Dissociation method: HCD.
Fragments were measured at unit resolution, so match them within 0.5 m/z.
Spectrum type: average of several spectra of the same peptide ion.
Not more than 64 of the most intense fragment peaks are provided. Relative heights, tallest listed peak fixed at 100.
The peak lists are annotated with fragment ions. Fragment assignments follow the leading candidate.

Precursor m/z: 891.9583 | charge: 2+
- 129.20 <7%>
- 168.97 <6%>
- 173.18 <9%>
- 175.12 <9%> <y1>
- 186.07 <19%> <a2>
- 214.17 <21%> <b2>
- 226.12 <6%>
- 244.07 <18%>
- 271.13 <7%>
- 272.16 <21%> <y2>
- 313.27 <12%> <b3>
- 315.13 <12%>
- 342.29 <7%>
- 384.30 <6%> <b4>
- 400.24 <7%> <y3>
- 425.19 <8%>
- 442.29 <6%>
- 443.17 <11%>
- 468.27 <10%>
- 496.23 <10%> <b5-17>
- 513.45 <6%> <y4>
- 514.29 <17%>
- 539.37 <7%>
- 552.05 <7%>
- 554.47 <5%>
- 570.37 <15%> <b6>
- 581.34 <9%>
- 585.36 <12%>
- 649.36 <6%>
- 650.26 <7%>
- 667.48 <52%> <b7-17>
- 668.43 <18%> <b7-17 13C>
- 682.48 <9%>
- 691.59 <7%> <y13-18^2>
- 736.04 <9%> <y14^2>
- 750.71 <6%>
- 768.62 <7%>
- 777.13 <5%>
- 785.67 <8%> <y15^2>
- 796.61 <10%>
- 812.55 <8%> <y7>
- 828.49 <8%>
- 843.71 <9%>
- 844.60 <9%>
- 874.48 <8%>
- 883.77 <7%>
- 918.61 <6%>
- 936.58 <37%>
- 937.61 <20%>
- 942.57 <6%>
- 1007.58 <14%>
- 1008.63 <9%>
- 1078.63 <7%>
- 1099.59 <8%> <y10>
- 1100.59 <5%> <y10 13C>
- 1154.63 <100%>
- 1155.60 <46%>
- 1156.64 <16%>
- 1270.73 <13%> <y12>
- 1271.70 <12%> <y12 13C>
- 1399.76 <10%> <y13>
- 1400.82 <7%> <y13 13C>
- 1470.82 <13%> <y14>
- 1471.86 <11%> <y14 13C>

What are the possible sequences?
NVVAEGNGTEGNQLKPR
Confidence: 0.99
Alternative assignments: none close

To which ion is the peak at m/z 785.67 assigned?
What appears at m/z 785.67 is y15^2, namely the last 15 residues (VAEGNGTEGNQLKPR), charge 2+.

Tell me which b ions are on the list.
b2, b3, b4 and b6.